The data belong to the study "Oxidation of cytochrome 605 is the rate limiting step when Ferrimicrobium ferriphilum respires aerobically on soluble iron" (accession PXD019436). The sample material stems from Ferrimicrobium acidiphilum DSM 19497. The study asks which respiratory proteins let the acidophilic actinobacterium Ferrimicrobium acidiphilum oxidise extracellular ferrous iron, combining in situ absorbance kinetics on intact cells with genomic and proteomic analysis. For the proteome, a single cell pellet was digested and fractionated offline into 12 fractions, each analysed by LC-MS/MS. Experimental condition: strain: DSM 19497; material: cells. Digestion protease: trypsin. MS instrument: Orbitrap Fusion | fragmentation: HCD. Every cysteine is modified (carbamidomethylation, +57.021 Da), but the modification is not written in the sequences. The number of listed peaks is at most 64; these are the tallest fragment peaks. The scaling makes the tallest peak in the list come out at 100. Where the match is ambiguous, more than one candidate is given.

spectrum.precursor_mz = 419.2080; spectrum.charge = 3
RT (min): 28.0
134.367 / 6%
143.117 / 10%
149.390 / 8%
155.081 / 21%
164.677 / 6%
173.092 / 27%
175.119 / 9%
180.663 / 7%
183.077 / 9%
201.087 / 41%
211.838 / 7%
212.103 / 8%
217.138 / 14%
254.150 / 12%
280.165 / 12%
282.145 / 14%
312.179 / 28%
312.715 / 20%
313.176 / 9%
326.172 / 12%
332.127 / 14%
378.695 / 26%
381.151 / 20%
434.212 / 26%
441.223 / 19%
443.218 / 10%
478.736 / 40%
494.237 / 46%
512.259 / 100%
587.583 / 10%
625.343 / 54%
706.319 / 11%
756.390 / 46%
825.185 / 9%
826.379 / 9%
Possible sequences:
  EAVAEMIAEHR | 99%
Elemental formula: C52H86N16O18S | Monoisotopic mass: 1254.6027 Da | Explained intensity: 66% | Backbone bonds with an ion: 9 of 10 | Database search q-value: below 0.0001 | Protein: Hemerythrin HHE cation binding domain protein (FEAC_20940, A0A0D8FV30) | Location: 78-88 | Observed mass: 1254.602 Da | Order not fixed by the main ion series: E1-A2
Identified fragments:
ion	m/z
y1	175.119
y2	312.179
y3	441.223
y4	512.259
y5	625.343
y5^2+	313.176
y6	756.390
y6^2+	378.695
y7^2+	443.218
y8^2+	478.736
b2	201.087
y7-18^2+	434.212
b2-18	183.077
b3-18	282.145
a2	173.092
internal AEM	332.127